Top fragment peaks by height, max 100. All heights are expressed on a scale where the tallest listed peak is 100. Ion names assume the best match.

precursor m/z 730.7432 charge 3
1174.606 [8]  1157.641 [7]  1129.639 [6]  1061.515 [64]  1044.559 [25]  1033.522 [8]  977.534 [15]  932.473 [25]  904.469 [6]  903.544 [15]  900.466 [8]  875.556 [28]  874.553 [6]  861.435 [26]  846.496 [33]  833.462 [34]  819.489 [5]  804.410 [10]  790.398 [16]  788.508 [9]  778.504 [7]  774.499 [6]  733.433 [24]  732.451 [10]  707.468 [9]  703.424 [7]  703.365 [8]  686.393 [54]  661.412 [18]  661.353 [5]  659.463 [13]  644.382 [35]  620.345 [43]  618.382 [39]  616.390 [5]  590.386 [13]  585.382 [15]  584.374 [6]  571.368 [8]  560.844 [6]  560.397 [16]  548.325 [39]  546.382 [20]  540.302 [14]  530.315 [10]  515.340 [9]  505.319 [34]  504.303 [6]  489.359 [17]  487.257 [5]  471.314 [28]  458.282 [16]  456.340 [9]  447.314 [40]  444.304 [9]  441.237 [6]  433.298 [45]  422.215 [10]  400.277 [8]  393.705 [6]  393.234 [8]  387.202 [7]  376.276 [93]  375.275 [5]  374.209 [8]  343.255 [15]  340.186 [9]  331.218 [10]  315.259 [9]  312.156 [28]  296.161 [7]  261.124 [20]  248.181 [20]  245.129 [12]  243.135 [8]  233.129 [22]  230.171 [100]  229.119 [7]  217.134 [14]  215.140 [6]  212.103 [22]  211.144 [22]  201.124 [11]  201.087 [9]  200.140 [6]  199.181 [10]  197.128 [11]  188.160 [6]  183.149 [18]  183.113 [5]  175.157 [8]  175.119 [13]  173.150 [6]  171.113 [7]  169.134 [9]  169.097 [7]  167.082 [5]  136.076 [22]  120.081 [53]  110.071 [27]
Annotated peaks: 230.171 -> whole tag | 376.276 -> y1 | 1061.515 -> b7 | 120.081 -> imm F | 620.345 -> y3 | 505.319 -> y2 | 861.435 -> b5 | 932.473 -> b6 | 733.433 -> y4 | 136.076 -> imm Y | 903.544 -> y6 | 540.302 -> b2 | 804.410 -> b4 | 703.365 -> b3 | 1174.606 -> b8 | 393.234 -> b1 | 1033.522 -> a7
Candidates: {"(+229.16)-YFYTGAEILGLIDEK(+229.16)": "99%"}
Modifications: a TMT 6/10/11-plex tag on the N-terminus and a TMT 6/10/11-plex tag on K15
Elemental formula: C98[13C]8H162N18[15N]2O29
Calculated monoisotopic mass: 2189.2026 Da
Precursor error: +2.4 ppm
Matched intensity: 32%
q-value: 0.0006
Protein: Spectrin beta chain, erythrocytic (SPTB, P11277)
Residues whose order the peaks leave open: G10-L11
Probable co-eluting peptide: (+229.16)-LDLDFPNLPYLLDGK(+229.16) [z=3] - 433.298 -> y2 | 458.282 -> b2 | 548.325 -> y3 | 571.368 -> b3 | 661.412 -> y4 | 686.393 -> b4 | 833.462 -> b5 | 1044.559 -> b7 | 1157.641 -> b8

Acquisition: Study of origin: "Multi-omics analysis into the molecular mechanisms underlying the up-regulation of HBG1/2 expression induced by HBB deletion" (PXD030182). The sample comes from Homo sapiens. Sample details: strain: HUDEP2; material: cells; mixed conditions: wild type and HBB knockout. The peptides come from proteins digested with trypsin. The instrument was LTQ Orbitrap, and the fragmentation method was HCD.